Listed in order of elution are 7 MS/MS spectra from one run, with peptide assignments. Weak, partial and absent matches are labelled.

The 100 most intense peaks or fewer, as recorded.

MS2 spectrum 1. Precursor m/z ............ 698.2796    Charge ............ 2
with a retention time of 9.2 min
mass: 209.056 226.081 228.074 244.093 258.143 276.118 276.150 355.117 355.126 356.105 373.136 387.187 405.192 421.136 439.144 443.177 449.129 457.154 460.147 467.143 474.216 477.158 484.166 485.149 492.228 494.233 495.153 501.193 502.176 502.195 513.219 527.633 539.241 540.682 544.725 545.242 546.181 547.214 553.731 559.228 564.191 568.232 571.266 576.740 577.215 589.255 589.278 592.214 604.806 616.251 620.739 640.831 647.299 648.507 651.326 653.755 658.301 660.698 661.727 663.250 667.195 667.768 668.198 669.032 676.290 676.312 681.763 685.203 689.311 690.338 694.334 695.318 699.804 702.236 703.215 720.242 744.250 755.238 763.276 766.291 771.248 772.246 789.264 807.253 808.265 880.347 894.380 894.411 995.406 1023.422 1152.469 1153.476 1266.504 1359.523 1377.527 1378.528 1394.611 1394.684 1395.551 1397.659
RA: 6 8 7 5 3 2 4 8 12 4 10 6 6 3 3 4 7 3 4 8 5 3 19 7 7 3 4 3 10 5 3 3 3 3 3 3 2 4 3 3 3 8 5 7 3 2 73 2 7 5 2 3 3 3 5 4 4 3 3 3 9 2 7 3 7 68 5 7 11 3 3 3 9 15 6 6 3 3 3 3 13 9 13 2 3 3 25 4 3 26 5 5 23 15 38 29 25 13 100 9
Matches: {"ENEEW(+31.99)SPSEEK": 0.90}
Interpreted peaks: 1395.551 is precursor | 589.278 is y5 | 676.312 is y6 | 1023.422 is y8 | 894.380 is y7 | 1266.504 is y10 | 484.166 is b4-H2O | 702.236 is b5-H2O | 789.264 is b6-H2O | 355.126 is b3-H2O | 373.136 is b3 | 502.176 is b4 | 226.081 is b2-H2O | 568.232 is y9-NH3(2+) | 576.740 is y9(2+) | 492.228 is y4 | 485.149 is b4-NH3 | 405.192 is y3 | 387.187 is y3-H2O | 703.215 is b5-NH3 | 720.242 is b5 | 1152.469 is y9 | 474.216 is y4-H2O | 571.266 is y5-H2O | 244.093 is b2 | 1153.476 is y9 iso1 | 658.301 is y6-H2O | 356.105 is b3-NH3 | 443.177 is int(PSEE) | 276.150 is y2 | 258.143 is y2-H2O | 564.191 is int(EEW(+31.99)S) | 477.158 is int(EEW(+31.99))

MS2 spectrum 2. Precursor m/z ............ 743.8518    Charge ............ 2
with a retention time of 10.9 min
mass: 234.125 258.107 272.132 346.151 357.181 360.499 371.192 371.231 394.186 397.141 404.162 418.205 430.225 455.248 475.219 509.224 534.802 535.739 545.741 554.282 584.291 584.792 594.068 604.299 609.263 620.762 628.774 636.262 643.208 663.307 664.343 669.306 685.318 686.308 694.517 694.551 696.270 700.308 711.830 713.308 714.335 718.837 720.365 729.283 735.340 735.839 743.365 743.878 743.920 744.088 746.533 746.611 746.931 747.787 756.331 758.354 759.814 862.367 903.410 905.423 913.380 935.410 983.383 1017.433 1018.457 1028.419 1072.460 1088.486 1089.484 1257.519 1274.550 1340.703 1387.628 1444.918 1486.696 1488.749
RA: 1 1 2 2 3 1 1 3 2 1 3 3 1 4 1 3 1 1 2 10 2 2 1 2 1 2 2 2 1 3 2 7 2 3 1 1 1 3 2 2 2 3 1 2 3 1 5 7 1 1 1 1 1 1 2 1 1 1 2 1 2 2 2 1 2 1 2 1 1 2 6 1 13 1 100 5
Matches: {"VLGEANFSDHGANR": 0.99}
Interpreted peaks: 1486.696 is precursor | 1387.628 is y13 | 554.282 is y5 | 669.306 is y6 | 1274.550 is y12 | 735.340 is precursor-NH3(2+) | 509.224 is y9(2+) | 714.335 is b7-NH3 | 584.291 is b6 | 903.410 is y8 | 685.318 is y13-H2O(2+) | 756.331 is y7 | 272.132 is y2-NH3 | 628.774 is y12-H2O(2+) | 1257.519 is y12-NH3 | 609.263 is y11(2+) | 1088.486 is y10 | 735.839 is precursor-NH3(2+) iso1 | 258.107 is int(GEA) | 535.739 is b10(2+) | 1089.484 is y10 iso1 | 1017.433 is y9 | 371.192 is int(LGEA)

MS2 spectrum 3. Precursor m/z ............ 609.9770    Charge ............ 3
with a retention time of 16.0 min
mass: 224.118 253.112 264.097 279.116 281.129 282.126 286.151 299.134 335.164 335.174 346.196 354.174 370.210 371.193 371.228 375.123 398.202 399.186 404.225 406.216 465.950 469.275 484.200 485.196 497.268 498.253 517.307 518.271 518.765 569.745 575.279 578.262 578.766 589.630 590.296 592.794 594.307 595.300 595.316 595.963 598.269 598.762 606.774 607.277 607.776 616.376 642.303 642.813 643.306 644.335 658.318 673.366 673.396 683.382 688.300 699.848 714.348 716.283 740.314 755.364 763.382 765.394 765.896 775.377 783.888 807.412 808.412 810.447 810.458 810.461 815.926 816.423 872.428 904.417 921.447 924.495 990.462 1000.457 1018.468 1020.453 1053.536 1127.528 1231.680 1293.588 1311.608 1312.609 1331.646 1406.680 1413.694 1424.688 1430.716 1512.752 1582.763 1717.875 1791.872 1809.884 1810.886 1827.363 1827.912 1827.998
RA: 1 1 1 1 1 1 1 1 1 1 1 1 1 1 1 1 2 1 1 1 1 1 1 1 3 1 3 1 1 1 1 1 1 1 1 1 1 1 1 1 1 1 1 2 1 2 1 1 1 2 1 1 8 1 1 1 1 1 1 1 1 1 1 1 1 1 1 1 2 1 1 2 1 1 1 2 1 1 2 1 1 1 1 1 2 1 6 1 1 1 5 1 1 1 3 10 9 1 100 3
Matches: {"QS(-18.01)TVVFMENHGVITGAR": 0.70, "QST(-18.01)VVFMENHGVITGAR": 0.20}
Interpreted peaks under the best match: 1827.912 is precursor | 673.396 is y7 | 1331.646 is y12 | 1430.716 is y13 | 497.268 is b5 | 517.307 is y5 | 924.495 is y9 | 644.335 is b6 | 1018.468 is b9 | 616.376 is y6 | 810.458 is y8 | 1311.608 is b12 | 398.202 is b4 | 816.423 is y15(2+) iso1 | 904.417 is b8 | 404.225 is y4 | 1312.609 is b12 iso1 | 578.262 is b10(2+) | 592.794 is y11(2+) | 578.766 is b10(2+) iso1 | 765.394 is y14(2+) | 815.926 is y15(2+) | 775.377 is b7 | 606.774 is b11(2+) | 299.134 is b3 | 765.896 is y14(2+) iso1 | 370.210 is a4 | 1413.694 is y13-NH3 | 1053.536 is y10 | 1512.752 is y14-NH3 | 1424.688 is b13 | 1293.588 is b12-H2O | 286.151 is y3-NH3 | 807.412 is y15-NH3(2+) | 598.269 is b11-NH3(2+) | 1582.763 is b15 | 1406.680 is b13-H2O | 469.275 is a5 | 763.382 is b14(2+) | 518.765 is y10-NH3(2+) | 518.271 is y10-H2O(2+) | 371.228 is int(GVIT) | 1000.457 is b9-H2O | 990.462 is a9 | 569.745 is b10-NH3(2+)

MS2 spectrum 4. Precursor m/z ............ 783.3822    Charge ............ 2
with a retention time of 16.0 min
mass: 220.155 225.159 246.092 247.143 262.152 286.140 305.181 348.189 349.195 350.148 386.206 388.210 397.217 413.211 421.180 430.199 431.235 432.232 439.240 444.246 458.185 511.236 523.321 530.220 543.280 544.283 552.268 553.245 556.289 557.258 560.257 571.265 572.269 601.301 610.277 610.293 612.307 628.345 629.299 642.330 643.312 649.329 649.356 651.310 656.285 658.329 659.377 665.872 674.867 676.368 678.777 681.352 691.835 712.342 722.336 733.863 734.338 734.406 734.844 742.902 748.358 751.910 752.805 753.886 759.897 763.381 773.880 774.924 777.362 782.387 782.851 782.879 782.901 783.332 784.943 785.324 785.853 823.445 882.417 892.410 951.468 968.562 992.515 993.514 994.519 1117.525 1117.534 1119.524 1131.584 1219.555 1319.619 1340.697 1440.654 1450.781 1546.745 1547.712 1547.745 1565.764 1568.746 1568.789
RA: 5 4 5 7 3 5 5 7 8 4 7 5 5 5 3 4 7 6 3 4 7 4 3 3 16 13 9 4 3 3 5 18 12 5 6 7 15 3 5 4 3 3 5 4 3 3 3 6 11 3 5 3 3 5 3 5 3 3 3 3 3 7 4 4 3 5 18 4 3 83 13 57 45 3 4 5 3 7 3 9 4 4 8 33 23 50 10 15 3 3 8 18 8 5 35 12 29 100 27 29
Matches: {"VFTTPQEDW(+15.99)AISR": 0.35}
Interpreted peaks: 1565.764 is precursor | 1117.525 is y9 | 892.410 is y7 | 1319.619 is y11 | 431.235 is b4-H2O | 247.143 is b2 | 348.189 is b3 | 763.381 is y6 | 733.863 is y12(2+) | 651.310 is y11-H2O(2+) | 262.152 is y2

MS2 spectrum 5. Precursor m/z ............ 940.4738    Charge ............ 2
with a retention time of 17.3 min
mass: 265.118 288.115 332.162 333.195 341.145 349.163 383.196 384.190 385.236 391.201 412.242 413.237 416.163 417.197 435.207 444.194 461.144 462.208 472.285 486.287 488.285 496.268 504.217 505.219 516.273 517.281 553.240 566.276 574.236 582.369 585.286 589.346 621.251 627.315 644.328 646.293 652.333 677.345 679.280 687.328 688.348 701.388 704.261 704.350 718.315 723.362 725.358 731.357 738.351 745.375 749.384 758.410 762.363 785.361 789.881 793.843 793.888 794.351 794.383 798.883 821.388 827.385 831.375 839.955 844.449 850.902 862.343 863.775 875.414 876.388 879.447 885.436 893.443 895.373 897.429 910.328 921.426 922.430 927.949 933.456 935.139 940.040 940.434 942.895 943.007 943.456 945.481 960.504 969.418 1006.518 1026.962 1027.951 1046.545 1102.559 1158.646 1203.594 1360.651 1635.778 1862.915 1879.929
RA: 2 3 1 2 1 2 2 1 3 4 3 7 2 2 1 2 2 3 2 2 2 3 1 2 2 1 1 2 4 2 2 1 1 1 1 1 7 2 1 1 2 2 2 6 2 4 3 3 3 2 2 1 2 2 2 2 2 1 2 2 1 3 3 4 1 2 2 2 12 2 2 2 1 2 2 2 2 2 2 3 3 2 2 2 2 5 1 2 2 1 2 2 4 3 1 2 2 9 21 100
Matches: {"LLGETYTNLGNTDEAIR": 0.99}
Interpreted peaks: 1879.929 is precursor | 875.414 is y8 | 1635.778 is y15-H2O | 413.237 is b4 | 704.350 is y6 | 827.385 is y15(2+) | 496.268 is b5-H2O | 1102.559 is y10 | 725.358 is y13-H2O(2+) | 677.345 is b6 | 585.286 is y5-H2O | 798.883 is y14(2+) | 1203.594 is y11 | 488.285 is y4 | 789.881 is y14-H2O(2+) | 687.328 is y6-NH3

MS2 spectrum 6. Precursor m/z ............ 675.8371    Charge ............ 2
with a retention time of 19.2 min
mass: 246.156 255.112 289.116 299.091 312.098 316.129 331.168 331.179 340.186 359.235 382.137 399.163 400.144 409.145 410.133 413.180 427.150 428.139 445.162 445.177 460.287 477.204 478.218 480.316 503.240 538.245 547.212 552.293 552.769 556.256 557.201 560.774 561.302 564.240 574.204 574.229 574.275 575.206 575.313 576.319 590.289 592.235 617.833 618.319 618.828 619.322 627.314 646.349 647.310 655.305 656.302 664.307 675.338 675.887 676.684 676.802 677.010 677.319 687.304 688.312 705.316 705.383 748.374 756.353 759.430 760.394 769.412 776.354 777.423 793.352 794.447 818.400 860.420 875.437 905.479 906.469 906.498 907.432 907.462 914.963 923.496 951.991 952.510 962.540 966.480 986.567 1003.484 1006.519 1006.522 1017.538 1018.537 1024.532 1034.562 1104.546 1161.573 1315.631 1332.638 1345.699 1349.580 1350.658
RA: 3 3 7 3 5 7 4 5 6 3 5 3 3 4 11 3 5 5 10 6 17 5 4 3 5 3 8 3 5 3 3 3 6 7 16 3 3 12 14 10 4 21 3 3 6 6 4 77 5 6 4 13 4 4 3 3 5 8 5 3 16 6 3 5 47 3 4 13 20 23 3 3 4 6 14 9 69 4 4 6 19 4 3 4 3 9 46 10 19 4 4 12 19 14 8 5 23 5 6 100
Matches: {"N(+0.98)GGSQFLADTLAR": 0.99}
Interpreted peaks: 1350.658 is precursor | 646.349 is y6 | 906.498 is y8 | 759.430 is y7 | 592.235 is b6 | 1034.562 is y9 | 460.287 is y4 | 705.316 is b7 | 1104.546 is y10-NH3 | 575.313 is y5 | 776.354 is b8 | 445.162 is b5 | 576.319 is y5 iso1 | 677.319 is a7 | 1161.573 is y11-NH3 | 564.240 is a6 | 561.302 is y10(2+) | 427.150 is b5-H2O | 687.304 is b7-H2O | 428.139 is b5-NH3 | 1018.537 is y9-NH3 iso1 | 1017.538 is y9-NH3 | 688.312 is b7-H2O iso1 | 618.319 is y12(2+) | 574.229 is b6-H2O | 359.235 is y3 | 246.156 is y2 | 552.293 is y10-H2O(2+) | 299.091 is b4-H2O

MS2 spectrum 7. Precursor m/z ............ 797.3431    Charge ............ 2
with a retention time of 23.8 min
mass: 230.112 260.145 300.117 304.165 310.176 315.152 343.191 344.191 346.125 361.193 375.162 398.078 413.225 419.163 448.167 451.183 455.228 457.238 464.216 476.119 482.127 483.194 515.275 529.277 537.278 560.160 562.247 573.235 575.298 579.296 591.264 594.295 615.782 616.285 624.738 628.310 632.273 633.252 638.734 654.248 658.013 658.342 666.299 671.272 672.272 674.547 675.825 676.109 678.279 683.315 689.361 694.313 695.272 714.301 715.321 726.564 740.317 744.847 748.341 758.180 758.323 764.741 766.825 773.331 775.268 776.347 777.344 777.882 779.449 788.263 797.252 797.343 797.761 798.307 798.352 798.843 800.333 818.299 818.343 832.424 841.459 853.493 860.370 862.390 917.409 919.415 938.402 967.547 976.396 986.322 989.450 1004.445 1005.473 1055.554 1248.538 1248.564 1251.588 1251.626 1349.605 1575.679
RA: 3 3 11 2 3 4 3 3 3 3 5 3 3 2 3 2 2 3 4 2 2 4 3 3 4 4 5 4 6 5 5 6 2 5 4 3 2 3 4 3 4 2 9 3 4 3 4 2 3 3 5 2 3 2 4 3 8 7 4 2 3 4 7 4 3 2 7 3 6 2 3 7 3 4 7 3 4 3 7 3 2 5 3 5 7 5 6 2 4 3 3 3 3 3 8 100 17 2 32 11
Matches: {"DETPFSVFW(+31.99)YDR": 0.85}
Interpreted peaks: 1248.564 is y9 | 1349.605 is y10 | 666.299 is y10-H2O(2+) | 917.409 is y6 | 797.343 is precursor(2+) | 818.343 is y5 | 800.333 is y5-H2O | 346.125 is b3 | 654.248 is y4-NH3 | 1004.445 is y7 | 758.323 is b7-H2O | 671.272 is y4 | 615.782 is y9-H2O(2+) | 776.347 is b7

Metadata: Sample origin: Akkermansia muciniphila ATCC BAA-835. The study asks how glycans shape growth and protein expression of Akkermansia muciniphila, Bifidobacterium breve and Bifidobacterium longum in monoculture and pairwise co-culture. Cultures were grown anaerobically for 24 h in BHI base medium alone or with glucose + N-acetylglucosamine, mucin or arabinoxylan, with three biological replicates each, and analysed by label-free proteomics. Cell pellets lysed in 8 M urea, reduced, FASP alkylation and trypsin digestion, C18 ZipTip desalting; nanoElute C18 (25 cm Aurora) separation on a timsTOF Pro in positive DDA-PASEF mode; spectral counting (NSAF) quantification. The sample: strain: ATCC BAA-835; treatment: monoculture; medium: BHI base medium; material: cell pellet; time: 24 h. Digestion of the proteins employed trypsin. The peptides were measured on timsTOF Pro.